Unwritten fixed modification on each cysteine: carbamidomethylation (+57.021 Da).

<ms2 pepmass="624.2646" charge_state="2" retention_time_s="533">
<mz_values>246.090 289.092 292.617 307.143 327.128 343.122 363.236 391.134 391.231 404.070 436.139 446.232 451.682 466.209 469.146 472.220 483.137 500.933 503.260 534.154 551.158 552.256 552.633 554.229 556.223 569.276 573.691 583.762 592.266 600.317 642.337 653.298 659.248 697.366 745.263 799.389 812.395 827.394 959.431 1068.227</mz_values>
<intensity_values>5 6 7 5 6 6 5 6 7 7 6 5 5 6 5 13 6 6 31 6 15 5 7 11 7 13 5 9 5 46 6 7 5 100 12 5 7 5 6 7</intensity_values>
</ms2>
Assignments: {"b2+": 289.09, "y2+": 307.14, "int PPPV": 391.23, "y4+": 503.26, "b4+": 551.16, "precursor-CH4SO++": 592.27, "y5+": 600.32, "y6+": 697.37, "b6+": 745.26, "y7+": 812.40, "y8+": 959.43}
ID: CQM[+15.9949]DPPPVCK (very strong)
Modified residues: oxidation on M3
Molecular formula: C50H82N14O17S3
Backbone bonds with an ion: 6 of 9
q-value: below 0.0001
Observed mass: 1246.515 Da

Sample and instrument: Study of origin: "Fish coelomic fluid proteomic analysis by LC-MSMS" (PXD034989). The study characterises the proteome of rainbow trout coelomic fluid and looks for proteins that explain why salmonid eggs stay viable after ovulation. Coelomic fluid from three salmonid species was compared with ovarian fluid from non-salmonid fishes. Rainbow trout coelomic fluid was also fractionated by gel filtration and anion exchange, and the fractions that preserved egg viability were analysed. The peptides result from digestion with trypsin. Acquisition instrument: timsTOF Pro.